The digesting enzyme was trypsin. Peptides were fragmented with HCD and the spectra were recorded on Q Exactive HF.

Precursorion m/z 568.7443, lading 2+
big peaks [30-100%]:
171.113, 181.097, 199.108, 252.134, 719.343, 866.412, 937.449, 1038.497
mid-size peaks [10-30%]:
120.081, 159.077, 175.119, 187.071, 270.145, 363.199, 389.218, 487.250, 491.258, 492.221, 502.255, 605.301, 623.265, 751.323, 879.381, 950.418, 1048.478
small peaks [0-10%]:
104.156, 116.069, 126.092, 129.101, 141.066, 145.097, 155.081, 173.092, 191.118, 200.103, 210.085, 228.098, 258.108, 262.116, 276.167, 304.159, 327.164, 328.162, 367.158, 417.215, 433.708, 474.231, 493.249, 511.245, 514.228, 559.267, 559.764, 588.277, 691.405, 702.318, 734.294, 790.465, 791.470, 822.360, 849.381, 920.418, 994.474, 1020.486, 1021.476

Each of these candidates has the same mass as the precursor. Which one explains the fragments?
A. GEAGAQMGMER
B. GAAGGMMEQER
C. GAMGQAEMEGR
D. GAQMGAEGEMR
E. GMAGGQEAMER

The answer is A.

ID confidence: 99%
Matched peaks:
175.12  y1 +R
304.16  y2 +E
492.22  y4 +GM
623.27  y5 +M
751.32  y6 +Q
822.36  y7 +A
879.38  y8 +G
950.42  y9 +A
187.07  b2 +GE
258.11  b3 +A
514.23  b6 +GAQ
734.29  y6-17
367.16  y6-18^2
159.08  a2